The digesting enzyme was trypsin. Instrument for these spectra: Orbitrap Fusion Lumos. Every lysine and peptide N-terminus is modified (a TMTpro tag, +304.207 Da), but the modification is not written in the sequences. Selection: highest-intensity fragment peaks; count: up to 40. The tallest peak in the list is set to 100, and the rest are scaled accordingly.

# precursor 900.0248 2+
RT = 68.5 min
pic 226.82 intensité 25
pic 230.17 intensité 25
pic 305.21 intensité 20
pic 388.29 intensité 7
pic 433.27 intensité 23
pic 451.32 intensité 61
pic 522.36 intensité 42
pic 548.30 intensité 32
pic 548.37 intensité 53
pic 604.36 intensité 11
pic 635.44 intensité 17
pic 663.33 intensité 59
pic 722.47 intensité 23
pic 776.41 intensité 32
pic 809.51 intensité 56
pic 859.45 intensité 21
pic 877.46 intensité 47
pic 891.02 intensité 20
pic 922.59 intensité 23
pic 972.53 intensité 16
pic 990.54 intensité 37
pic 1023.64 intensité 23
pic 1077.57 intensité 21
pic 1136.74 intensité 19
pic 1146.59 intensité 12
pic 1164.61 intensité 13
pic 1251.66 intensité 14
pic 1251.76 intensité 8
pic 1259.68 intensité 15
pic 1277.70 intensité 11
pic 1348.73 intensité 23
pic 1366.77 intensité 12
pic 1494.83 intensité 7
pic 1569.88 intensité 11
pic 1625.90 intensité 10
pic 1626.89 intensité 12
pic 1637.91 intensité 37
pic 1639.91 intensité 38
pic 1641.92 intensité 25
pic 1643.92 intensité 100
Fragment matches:
305.21: cleaved tag
433.27: b1
451.32: y1
522.36: y2
548.30: b2
635.44: y3
663.33: b3
722.47: y4
776.41: b4
809.51: y5
859.45: b5-H2O
877.46: b5
891.02: parent-H2O(2+)
922.59: y6
972.53: b6-H2O
990.54: b6
1023.64: y7
1077.57: b7
1146.59: b8-H2O
1164.61: b8
1251.76: y9
1259.68: b9-H2O
1277.70: b9
1348.73: b10
1366.77: y10
Top hit: QDDLTISSLAK (prob. 99%)
Modified residues: only the fixed ones | Theoretical neutral mass: 1798.0333 Da | Matched intensity: 63% | Bond coverage: 10 of 10 | Measured neutral mass: 1798.035 Da | Termini: one end was not made by the enzyme